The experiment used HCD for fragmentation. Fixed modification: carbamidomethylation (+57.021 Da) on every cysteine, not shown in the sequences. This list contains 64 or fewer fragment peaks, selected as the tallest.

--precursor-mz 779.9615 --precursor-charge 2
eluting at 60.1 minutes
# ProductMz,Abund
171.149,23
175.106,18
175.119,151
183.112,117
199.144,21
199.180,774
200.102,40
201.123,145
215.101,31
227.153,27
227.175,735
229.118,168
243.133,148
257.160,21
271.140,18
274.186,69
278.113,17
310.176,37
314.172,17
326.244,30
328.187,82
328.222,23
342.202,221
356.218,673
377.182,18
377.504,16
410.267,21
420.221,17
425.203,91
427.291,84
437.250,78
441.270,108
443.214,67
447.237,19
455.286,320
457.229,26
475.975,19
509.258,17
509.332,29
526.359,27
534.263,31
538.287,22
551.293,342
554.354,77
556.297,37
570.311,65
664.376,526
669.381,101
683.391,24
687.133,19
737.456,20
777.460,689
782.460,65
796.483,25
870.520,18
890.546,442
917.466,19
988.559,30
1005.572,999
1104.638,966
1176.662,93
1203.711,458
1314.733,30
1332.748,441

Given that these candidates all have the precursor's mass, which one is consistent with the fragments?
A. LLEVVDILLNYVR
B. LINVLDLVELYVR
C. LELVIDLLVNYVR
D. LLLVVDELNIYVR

Chosen: A (LLEVVDILLNYVR). Per candidate, the matched b and y ions number 17 for A, 5 for B, 11 for C and 8 for D.

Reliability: very strong, 99%
Annotation:
* 171.149 = int(VV-28)
* 175.119 = y1
* 199.144 = int(VV)
* 199.180 = a2
* 201.123 = int(EV-28)
* 215.101 = int(VD)
* 227.175 = b2
* 229.118 = int(EV)
* 243.133 = int(LE)
* 257.160 = y2-17
* 274.186 = y2
* 278.113 = int(NY)
* 310.176 = int(EVV-18)
* 314.172 = int(VVD)
* 328.187 = int(EVV)
* 328.222 = a3
* 342.202 = int(LEV)
* 356.218 = b3
* 377.182 = int(NYV)
* 420.221 = y3-17
* 427.291 = a4
* 437.250 = y3
* 441.270 = int(LEVV)
* 443.214 = int(EVVD)
* 455.286 = b4
* 526.359 = a5
* 534.263 = y4-17
* 551.293 = y4
* 554.354 = b5
* 664.376 = y5
* 669.381 = b6
* 777.460 = y6
* 782.460 = b7
* 890.546 = y7
* 1005.572 = y8
* 1104.638 = y9
* 1203.711 = y10
* 1314.733 = y11-18
* 1332.748 = y11